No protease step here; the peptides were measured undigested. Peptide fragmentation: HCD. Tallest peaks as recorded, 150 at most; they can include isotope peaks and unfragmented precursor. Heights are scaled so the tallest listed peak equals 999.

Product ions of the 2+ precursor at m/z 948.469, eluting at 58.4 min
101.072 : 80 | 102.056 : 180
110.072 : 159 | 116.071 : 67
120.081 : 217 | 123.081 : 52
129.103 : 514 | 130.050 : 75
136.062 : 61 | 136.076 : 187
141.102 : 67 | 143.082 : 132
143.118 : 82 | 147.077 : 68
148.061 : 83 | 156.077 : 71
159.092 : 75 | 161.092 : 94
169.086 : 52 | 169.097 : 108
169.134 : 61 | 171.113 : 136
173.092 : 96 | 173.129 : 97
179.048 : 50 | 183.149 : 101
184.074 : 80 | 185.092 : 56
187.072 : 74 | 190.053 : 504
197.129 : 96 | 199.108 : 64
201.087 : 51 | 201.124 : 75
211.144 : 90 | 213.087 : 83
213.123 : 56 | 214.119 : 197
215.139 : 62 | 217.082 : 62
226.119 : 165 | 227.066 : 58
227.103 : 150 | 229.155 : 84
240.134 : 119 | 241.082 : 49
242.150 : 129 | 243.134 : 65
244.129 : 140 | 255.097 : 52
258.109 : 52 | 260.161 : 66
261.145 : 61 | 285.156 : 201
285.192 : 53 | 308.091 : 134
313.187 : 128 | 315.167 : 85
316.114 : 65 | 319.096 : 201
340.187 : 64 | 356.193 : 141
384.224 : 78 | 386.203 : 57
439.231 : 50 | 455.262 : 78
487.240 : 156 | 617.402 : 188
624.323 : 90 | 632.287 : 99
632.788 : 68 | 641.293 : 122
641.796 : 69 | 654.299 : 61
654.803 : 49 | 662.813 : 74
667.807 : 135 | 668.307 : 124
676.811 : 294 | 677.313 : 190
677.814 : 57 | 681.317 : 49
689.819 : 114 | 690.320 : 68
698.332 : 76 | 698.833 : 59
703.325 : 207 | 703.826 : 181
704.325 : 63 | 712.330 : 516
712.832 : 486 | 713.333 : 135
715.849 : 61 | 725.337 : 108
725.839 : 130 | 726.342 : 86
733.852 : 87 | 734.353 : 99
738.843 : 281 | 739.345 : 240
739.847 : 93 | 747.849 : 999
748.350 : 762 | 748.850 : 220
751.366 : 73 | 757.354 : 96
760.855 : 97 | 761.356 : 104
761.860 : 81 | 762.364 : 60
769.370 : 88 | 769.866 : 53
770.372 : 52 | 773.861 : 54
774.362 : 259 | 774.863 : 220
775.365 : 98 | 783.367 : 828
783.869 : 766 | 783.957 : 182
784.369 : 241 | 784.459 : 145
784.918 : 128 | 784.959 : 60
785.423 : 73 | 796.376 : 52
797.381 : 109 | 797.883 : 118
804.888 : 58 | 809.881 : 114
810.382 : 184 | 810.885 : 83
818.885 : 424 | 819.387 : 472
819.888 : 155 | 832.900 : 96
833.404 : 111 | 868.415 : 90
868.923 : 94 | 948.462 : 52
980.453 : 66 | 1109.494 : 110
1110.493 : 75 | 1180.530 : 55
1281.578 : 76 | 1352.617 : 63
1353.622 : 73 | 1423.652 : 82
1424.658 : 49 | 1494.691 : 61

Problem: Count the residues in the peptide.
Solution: It contains 19 residues.

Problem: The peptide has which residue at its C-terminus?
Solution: It is alanine (A).

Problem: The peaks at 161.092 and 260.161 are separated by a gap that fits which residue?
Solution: Peak-to-peak difference 99.069; matches valine (V), residue mass 99.068.

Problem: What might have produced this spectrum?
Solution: (ac)-M(ox)EPLHKDAETAAAAAAVAA
Conf.: 99%

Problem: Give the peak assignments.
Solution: 102.056 imm. E, 110.072 imm. H, 143.082 y2-H2O, 143.118 internal AV-CO, 161.092 y2, 171.113 internal AV, 173.092 internal TA, 183.149 internal PL-CO, 187.072 internal DA, 190.053 b1, 199.108 internal EP-CO, 201.087 internal AE, 211.144 internal PL, 214.119 internal AAA, 227.103 internal EP, 242.150 y3-H2O, 244.129 internal KD, 255.097 b2-CH4SO, 260.161 y3, 285.156 internal AAAA, 313.187 y4-H2O, 315.167 internal KDA, 316.114 internal DAE, 319.096 b2, 340.187 internal EPL, 632.287 b11-H2O 2+, 632.788 b11-H2O 2+ 13C, 641.293 b11 2+, 641.796 b11 2+ 13C, 667.807 b12-H2O 2+, 668.307 b12-H2O 2+ 13C, 676.811 b12 2+, 677.313 b12 2+ 13C, 677.814 b12 2+ 13C2, 703.325 b13-H2O 2+, 703.826 b13-H2O 2+ 13C, 704.325 b13-H2O 2+ 13C2, 712.330 b13 2+, 712.832 b13 2+ 13C, 713.333 b13 2+ 13C2, 738.843 b14-H2O 2+, 739.345 b14-H2O 2+ 13C, 739.847 b14-H2O 2+ 13C2, 747.849 b14 2+, 748.350 b14 2+ 13C, 748.850 b14 2+ 13C2, 774.362 b15-H2O 2+, 774.863 b15-H2O 2+ 13C, 775.365 b15-H2O 2+ 13C2, 783.367 b15 2+, 783.869 b15 2+ 13C, 784.369 b15 2+ 13C2, 809.881 b16-H2O 2+, 810.382 b16-H2O 2+ 13C, 810.885 b16-H2O 2+ 13C2, 818.885 b16 2+, 819.387 b16 2+ 13C, 819.888 b16 2+ 13C2, 868.415 b17 2+, 868.923 b17 2+ 13C, 948.462 parent 2+, 980.453 b8, 1109.494 b9, 1110.493 b9 13C, 1281.578 b11, 1352.617 b12, 1353.622 b12 13C, 1423.652 b13, 1424.658 b13 13C, 1494.691 b14